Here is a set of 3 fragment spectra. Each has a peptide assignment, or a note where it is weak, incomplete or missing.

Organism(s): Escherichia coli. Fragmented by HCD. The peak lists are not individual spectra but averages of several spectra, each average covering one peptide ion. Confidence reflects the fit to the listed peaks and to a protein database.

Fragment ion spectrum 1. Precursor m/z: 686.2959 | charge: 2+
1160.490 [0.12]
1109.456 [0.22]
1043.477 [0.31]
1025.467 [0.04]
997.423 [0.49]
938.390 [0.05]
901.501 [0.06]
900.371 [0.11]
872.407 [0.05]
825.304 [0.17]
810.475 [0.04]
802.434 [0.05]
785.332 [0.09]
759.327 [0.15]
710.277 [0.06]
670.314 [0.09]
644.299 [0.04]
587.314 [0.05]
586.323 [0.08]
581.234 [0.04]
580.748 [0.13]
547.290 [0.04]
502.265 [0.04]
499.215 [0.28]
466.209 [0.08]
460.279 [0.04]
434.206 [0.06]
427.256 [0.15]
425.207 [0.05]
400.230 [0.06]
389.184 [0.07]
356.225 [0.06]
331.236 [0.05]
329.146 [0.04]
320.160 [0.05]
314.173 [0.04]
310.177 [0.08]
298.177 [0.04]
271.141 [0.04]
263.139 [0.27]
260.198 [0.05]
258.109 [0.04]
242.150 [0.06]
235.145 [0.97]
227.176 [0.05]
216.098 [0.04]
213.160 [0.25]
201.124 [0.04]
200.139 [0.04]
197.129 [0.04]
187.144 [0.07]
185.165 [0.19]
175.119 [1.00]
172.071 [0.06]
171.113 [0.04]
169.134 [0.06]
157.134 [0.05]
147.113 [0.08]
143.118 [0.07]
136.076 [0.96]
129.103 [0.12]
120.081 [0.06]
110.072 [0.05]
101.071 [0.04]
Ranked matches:
1. YVGNIDE[Dioxidation]DGVCR	99%
Matched intensity: 47%
Backbone bonds with an ion: 6 of 11
Stretches of unproven order: Y1-V2, E7-C11
Fragment assignments:
  136.076 Imm-Y
  172.071 internal-GN
  175.119 y1
  235.145 a2
  263.139 b2
  271.141 internal-VGN
  320.160 b3
  434.206 b4
  547.290 b5
  644.299 b6-H2O
  710.277 y6
  825.304 y7
  1109.456 y10

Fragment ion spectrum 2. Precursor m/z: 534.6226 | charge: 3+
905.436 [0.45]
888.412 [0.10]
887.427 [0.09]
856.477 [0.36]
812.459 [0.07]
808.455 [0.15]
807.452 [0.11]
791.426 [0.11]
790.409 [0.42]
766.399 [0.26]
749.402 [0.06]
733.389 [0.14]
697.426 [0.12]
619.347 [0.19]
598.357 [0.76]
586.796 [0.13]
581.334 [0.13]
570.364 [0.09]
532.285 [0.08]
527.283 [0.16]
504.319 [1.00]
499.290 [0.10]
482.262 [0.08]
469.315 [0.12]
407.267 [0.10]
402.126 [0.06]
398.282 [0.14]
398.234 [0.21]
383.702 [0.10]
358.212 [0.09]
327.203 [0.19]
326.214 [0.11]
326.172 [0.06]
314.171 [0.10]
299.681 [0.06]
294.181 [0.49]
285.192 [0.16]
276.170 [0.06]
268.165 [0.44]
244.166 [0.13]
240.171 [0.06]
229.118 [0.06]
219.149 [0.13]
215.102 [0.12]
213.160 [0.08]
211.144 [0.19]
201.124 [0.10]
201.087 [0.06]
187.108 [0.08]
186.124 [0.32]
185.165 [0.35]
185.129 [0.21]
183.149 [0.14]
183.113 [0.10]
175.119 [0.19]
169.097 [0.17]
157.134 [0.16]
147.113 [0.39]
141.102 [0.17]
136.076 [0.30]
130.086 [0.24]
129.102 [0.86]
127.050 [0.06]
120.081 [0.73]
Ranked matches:
1. [Carbamidomethyl]-VKIAEVDGNDPLFK	50%
2. VK[Carbamidomethyl]IAEVDGNDPLFK	45%
The fragments leave the site open.
Fragment assignments for the first candidate:
  120.081 Imm-F
  129.102 a1
  130.086 y1-NH3
  147.113 y1
  157.134 internal-IA-CO
  183.149 internal-PL-CO
  185.129 internal-IA
  187.108 internal-VD-CO
  201.087 internal-AE
  201.124 internal-EV-CO
  211.144 internal-PL
  215.102 internal-VD
  229.118 internal-EV
  268.165 b2-NH3
  276.170 y2-H2O
  285.192 b2
  294.181 y2
  299.681 b5(2+)
  314.171 internal-IAE
  326.172 internal-DPL
  358.212 internal-PLF
  398.282 b3
  402.126 internal-DGND
  407.267 y3
  469.315 b4
  504.319 y4
  570.364 a5
  581.334 b5-NH3
  598.357 b5
  619.347 y5
  697.426 b6
  733.389 y6
  790.409 y7
  812.459 b7
  887.427 y8-H2O
  888.412 y8-NH3
  905.436 y8

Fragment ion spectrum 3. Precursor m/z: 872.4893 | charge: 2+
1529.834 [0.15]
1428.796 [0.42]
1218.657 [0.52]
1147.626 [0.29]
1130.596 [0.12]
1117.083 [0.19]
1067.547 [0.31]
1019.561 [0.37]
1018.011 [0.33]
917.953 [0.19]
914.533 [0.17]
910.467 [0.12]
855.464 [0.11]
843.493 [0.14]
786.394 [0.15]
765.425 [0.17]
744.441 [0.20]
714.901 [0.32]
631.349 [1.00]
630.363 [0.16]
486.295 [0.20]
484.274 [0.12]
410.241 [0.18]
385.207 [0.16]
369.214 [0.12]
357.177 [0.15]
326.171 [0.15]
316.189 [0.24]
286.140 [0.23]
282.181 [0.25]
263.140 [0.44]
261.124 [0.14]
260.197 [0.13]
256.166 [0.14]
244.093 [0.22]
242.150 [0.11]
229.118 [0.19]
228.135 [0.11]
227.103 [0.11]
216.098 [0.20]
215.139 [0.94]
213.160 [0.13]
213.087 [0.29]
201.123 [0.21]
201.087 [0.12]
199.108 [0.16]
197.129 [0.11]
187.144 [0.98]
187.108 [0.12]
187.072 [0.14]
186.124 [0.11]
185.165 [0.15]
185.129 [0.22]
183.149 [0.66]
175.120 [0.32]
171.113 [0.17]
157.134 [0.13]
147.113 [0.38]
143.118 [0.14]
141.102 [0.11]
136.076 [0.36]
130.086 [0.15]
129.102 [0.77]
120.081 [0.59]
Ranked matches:
1. TITPIAQFQIPC[Carboxymethyl]LIK	99%
Matched intensity: 56%
Backbone bonds with an ion: 9 of 14
Stretches of unproven order: T1-I2, P4-I5, F8-Q9, P11-L13
Fragment assignments:
  120.081 Imm-F
  129.102 y1-H2O
  130.086 y1-NH3
  147.113 y1
  157.134 internal-IA-CO
  171.113 internal-TP-CO
  185.129 internal-IA
  187.144 a2
  197.129 b2-H2O
  199.108 internal-TP
  215.139 b2
  242.150 internal-QI
  260.197 y2
  282.181 internal-PIA
  316.189 b3
  410.241 internal-PIAQ
  631.349 y5
  714.901 y12(2+)
  744.441 y6
  765.425 y13(2+)
  855.464 b8-NH3
  1019.561 y8
  1130.596 y9-NH3
  1147.626 y9
  1218.657 y10
  1428.796 y12
  1529.834 y13